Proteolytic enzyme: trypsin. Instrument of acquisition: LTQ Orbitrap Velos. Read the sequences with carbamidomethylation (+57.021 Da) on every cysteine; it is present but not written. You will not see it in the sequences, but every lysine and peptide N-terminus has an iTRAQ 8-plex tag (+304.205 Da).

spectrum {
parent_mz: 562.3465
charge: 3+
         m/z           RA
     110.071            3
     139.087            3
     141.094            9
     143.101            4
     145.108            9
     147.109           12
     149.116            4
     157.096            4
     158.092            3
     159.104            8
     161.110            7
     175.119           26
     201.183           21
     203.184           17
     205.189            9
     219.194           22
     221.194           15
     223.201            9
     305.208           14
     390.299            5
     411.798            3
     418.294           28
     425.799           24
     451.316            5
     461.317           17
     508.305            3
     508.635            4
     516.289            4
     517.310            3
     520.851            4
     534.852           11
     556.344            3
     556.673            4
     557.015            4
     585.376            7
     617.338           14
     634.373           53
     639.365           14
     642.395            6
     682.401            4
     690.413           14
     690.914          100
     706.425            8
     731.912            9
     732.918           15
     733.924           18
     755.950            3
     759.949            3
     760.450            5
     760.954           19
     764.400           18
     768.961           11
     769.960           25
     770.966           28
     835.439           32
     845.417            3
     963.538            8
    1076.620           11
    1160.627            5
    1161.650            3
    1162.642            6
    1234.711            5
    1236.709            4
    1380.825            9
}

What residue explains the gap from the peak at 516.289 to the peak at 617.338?
Gap: 101.049 | Match: threonine (T) | Residue mass: 101.048

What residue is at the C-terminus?
It is arginine (R).

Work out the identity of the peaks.
158.092 [y1-NH3], 175.119 [y1], 305.208 [tag ion], 390.299 [a1], 418.294 [b1], 425.799 [b2++], 461.317 [b3++], 516.289 [y4], 534.852 [b4++], 556.344 [precursor-H2O+++], 556.673 [precursor-NH3+++], 585.376 [b5++], 617.338 [y5], 634.373 [y8++], 642.395 [b6++], 706.425 [b7++], 755.950 [b8++], 764.400 [y6], 835.439 [y7]

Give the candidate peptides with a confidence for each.
IKAFTNQVR
Posterior probability: 0.99
Next best: none in contention

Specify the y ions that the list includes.
y1, y4, y5, y6, y7 and y8.

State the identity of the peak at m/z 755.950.
Identity of m/z 755.950: b8++ - the first 8 residues (IKAFTNQV), charge 2+.

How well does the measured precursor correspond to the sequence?
The m/z should be 562.3488 in theory, so the error is -4.1 ppm.

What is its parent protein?
Glucose-6-phosphate isomerase (GPI, A5XB29), residues 124 to 132; the same sequence is also encoded elsewhere (other genes: 1).